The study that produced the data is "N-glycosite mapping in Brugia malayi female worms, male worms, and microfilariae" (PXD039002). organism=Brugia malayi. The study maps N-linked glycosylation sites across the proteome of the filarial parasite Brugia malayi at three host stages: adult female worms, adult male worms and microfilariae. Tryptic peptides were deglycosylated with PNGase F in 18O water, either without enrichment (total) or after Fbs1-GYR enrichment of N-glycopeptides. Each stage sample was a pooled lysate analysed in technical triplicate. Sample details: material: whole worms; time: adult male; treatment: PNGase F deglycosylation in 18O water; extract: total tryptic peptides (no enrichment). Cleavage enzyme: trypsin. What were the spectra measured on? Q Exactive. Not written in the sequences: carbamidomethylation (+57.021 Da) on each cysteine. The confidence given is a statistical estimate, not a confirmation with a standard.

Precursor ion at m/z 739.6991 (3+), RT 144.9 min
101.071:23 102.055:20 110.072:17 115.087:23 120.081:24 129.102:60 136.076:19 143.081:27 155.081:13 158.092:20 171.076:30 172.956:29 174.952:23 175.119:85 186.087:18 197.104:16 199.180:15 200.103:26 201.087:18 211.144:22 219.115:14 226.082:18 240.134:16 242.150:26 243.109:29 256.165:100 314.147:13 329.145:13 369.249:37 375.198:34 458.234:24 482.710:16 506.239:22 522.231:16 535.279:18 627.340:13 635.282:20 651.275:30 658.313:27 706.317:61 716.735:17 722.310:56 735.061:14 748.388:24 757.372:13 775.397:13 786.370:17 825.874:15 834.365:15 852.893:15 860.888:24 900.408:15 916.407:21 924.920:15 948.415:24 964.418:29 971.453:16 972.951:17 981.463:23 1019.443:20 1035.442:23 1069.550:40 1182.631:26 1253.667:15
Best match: AAILQAEKDELANQAEM[Oxidation]AER (99%)
Modifications: oxidation on M17 | Chemical formula: C91H153N27O35S | Calculated monoisotopic mass: 2216.0743 Da | Precursor mass error: +0.5 ppm | Bonds covered: 12 of 19 | Species: Brugia malayi | Residues the ladder does not order: A6-E10, N13-Q14, A18-E19
Labelled peaks:
| m/z | ion |
|---|---|
| 175.12 | y1 |
| 375.20 | y3 |
| 522.23 | y4 |
| 651.28 | y5 |
| 722.31 | y6 |
| 964.42 | y8 |
| 482.71 | y8(2+) |
| 1035.44 | y9 |
| 860.89 | y15(2+) |
| 924.92 | y16(2+) |
| 981.46 | y17(2+) |
| 143.08 | b2 |
| 256.17 | b3 |
| 369.25 | b4 |
| 1069.55 | b10 |
| 535.28 | b10(2+) |
| 1182.63 | b11 |
| 1253.67 | b12 |
| 627.34 | b12(2+) |
| 748.39 | b14(2+) |
| 158.09 | y1-NH3 |
| 458.23 | y4-CH4SO |
| 658.31 | y6-CH4SO |
| 786.37 | y7-CH4SO |
| 900.41 | y8-CH4SO |
| 971.45 | y9-CH4SO |
| 916.41 | y16-NH3(2+) |
| 972.95 | y17-NH3(2+) |
| 775.40 | b15-NH3(2+) |
| 115.09 | a2 |
| 186.09 | AN internal |
| 200.10 | QA internal |
| 201.09 | AE internal |
| 242.15 | LQ internal |
| 243.11 | NQ internal |
| 314.15 | ANQ internal |
| 329.15 | QAE internal |
| 101.07 | immonium Q |
| 102.06 | immonium E |